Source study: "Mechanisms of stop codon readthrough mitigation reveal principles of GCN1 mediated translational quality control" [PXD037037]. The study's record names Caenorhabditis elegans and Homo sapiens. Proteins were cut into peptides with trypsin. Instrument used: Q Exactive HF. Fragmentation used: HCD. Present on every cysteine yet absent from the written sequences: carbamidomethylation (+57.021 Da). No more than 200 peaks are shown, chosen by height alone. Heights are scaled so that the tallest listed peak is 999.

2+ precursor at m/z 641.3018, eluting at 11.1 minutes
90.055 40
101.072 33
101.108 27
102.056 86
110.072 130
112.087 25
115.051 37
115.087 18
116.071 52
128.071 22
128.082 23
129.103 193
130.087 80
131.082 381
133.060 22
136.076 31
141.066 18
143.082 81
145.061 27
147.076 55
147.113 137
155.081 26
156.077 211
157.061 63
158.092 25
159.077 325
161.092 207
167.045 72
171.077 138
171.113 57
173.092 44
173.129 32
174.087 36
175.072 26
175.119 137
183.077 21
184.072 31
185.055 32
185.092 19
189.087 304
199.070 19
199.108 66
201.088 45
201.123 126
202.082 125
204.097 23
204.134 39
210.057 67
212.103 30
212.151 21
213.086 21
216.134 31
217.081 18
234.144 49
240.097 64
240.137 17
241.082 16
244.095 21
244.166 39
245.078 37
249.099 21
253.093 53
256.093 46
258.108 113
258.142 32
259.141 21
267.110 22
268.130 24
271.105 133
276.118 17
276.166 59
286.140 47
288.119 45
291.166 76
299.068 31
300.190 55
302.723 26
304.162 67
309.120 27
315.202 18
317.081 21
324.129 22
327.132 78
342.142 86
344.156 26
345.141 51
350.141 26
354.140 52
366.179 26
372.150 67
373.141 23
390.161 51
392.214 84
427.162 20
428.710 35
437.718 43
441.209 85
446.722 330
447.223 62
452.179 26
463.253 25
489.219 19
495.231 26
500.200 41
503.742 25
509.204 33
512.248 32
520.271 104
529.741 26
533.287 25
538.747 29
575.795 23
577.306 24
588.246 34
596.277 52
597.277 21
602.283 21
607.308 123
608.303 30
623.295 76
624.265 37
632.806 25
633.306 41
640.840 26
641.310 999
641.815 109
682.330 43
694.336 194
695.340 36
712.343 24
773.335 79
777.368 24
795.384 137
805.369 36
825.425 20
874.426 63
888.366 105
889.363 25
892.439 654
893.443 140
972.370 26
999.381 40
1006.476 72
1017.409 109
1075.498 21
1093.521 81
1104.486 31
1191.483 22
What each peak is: y1 = 147.11 | y2 = 234.14 | y3 = 291.17 | y4 = 392.21 | y5 = 463.25 | y6 = 520.27 | y7 = 607.31 | y7^2 = 304.16 | y8 = 694.34 | y9 = 795.38 | y10 = 892.44 | y10^2 = 446.72 | y11 = 1006.48 | y11^2 = 503.74 | y12 = 1093.52 | b2 = 189.09 | b3 = 276.12 | b4 = 390.16 | y1-H2O = 129.10 | y1-NH3 = 130.09 | y2-H2O = 216.13 | y9-H2O = 777.37 | y10-H2O = 874.43 | y10-H2O^2 = 437.72 | y11-NH3^2 = 495.23 | y12-H2O = 1075.50 | y12-NH3^2 = 538.75 | b2-H2O = 171.08 | b3-H2O = 258.11 | b4-H2O = 372.15 | b4-NH3 = 373.14 | a2 = 161.09 | int TG-CO = 131.08 | int TG-H2O = 141.07 | int SG = 145.06 | int SS-CO = 147.08 | int AT-H2O = 155.08 | int SS-H2O = 157.06 | int TG = 159.08 | int PT-CO = 171.11 | int AT = 173.09 | int SN-CO = 174.09 | int SS = 175.07 | int SN-H2O = 184.07 | int PT = 199.11 | int SN = 202.08 | int NP = 212.10 | int PTS-H2O = 268.13 | int PTS = 286.14 | immonium K = 101.11 | y10^2 M+1 = 447.22 | y8 M+1 = 695.34 | y10 M+1 = 893.44
Putative IDs:
1. TSSNPTSSGATGSK 99%
Modifications: none
Molecular formula: C49H84N16O24
Monoisotopic mass: 1280.5844 Da
Mass error: +3.6 ppm
Cleavages seen: 12 of 13
Species: Caenorhabditis elegans
Order not shown by the fragments: T1-S2